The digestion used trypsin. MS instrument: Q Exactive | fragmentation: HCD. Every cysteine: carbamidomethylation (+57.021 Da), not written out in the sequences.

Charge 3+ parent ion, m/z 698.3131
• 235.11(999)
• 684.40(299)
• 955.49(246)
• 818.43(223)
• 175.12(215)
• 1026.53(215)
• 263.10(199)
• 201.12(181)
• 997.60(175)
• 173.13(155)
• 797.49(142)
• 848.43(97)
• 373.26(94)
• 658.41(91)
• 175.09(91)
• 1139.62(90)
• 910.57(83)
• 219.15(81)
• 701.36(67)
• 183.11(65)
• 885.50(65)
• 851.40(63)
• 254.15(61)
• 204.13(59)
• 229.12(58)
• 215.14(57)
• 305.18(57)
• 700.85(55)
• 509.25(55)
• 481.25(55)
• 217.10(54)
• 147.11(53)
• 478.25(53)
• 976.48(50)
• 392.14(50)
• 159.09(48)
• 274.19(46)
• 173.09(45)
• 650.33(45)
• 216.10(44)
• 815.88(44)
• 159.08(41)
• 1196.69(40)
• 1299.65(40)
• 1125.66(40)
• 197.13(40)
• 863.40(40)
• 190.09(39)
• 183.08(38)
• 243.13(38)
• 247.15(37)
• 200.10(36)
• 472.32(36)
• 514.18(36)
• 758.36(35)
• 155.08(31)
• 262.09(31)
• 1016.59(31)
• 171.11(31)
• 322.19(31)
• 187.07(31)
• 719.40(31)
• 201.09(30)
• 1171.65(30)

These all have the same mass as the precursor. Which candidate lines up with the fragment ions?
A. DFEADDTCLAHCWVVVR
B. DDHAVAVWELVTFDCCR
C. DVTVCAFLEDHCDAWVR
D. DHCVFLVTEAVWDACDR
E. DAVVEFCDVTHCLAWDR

The answer is DFEADDTCLAHCWVVVR, option A. Matched b and y ions per candidate: 18 for A, 2 for B, 2 for C, 1 for D and 2 for E.

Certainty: 0.99
Marked peaks: 159.08 = internal AD-CO, 159.09 = Imm-W, 173.09 = internal EA-CO, 175.12 = y1, 183.08 = internal EA-H2O, 187.07 = internal AD, 201.09 = internal EA, 235.11 = a2, 262.09 = internal TC, 263.10 = b2, 274.19 = y2, 322.19 = internal LAH, 373.26 = y3, 392.14 = b3, 472.32 = y4, 478.25 = y7^2+, 650.33 = y10^2+, 658.41 = y5, 700.85 = y11^2+, 701.36 = y11^2+ isotope, 758.36 = y12^2+, 815.88 = y13^2+, 818.43 = y6, 851.40 = y14^2+, 955.49 = y7, 1026.53 = y8, 1139.62 = y9, 1299.65 = y10
Probably co-isolated: VTAQSIIPGILER/2 at m/z 698.91, with 201.12 = b2, 684.40 = y6, 797.49 = y7, 910.57 = y8, 997.60 = y9, 1125.66 = y10